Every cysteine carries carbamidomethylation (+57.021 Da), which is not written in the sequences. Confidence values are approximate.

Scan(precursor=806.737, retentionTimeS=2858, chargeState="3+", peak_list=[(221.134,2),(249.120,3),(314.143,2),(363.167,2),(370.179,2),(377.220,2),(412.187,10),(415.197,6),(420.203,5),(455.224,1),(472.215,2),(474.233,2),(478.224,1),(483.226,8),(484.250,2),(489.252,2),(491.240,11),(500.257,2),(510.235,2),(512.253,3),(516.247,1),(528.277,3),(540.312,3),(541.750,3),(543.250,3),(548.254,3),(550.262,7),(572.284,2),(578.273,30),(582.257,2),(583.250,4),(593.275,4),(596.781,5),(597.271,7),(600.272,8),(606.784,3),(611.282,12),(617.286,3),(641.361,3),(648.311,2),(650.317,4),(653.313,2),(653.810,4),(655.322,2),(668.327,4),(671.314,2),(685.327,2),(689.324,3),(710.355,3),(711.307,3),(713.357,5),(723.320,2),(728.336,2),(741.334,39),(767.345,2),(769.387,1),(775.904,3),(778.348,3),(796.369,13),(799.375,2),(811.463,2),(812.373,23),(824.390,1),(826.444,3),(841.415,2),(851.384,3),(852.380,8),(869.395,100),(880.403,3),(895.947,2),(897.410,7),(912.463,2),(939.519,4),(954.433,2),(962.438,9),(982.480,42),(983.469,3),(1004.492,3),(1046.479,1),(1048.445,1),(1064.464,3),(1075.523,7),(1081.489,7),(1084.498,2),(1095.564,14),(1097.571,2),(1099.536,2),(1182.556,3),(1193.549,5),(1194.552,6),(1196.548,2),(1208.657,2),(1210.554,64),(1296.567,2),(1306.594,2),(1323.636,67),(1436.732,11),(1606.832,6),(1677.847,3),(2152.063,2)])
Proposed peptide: TFYAQGQTGQQLLLGAYSAMNR
Conf.: 0.99
PTMs: none | Molecular formula: C106H164N30O33S | Matched intensity: 72% | Bond coverage: 16 of 21 | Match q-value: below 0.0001
Annotated peaks:
249.12	b2
363.17	internal YAQ
412.19	b3
415.20	internal QGQT
420.20	y3
483.23	b4
491.24	y4
510.24	internal FYAQ
578.27	y5
593.28	b5-H2O
611.28	b5
723.32	y6-H2O
741.33	y6
778.35	b7-H2O
796.37	b7
812.37	y7
851.38	y8-H2O
852.38	y8-NH3
869.40	y8
895.95	y17-NH3^2+
897.41	b8
954.43	b9
982.48	y9
1095.56	y10
1182.56	a11
1208.66	y11
1210.55	b11
1306.59	b12-NH3
1323.64	b12
1436.73	b13
1606.83	b15
1677.85	b16
2152.06	y20-H2O

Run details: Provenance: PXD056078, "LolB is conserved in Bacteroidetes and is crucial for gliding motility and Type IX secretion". The sample was obtained from Flavobacterium johnsoniae. The proteins had been digested by trypsin. Spectra from timsTOF Pro.